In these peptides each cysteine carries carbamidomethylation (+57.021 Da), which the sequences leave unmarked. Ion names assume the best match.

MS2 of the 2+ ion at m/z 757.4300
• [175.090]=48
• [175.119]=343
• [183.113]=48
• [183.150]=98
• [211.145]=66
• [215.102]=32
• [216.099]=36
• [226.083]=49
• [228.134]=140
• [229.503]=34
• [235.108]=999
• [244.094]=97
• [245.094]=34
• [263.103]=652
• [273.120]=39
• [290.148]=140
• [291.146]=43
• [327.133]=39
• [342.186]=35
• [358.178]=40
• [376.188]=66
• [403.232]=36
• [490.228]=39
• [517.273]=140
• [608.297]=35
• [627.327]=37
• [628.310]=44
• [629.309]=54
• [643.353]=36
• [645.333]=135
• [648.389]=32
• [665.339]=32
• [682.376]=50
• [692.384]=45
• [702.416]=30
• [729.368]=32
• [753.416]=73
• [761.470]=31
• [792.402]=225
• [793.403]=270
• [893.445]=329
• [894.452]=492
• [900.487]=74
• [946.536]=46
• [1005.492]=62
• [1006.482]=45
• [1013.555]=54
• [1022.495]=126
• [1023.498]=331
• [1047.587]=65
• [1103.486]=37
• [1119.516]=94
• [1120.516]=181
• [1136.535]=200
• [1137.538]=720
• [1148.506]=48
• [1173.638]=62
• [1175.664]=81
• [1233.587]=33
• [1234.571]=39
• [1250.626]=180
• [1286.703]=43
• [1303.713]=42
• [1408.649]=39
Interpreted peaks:
y1: 175.119
a2: 183.150
b2: 211.145
b6-NH3: 608.297
y12-H2O 2+: 643.353
y6: 648.389
y7: 761.470
y9: 946.536
b9: 1013.555
y10: 1047.587
y11: 1175.664
y12-NH3: 1286.703
y12: 1303.713
Proposed sequence: PLQQTGQLFGGLVR
Reliability: 85%
Mods: none
Cleavages seen: 8 of 13
Precursor neutral mass: 1512.845 Da
Specificity: one end was not made by the enzyme

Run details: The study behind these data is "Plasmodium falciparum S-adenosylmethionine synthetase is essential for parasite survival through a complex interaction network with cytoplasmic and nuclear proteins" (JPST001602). Digestion of the proteins employed trypsin. Fragmentation type: HCD.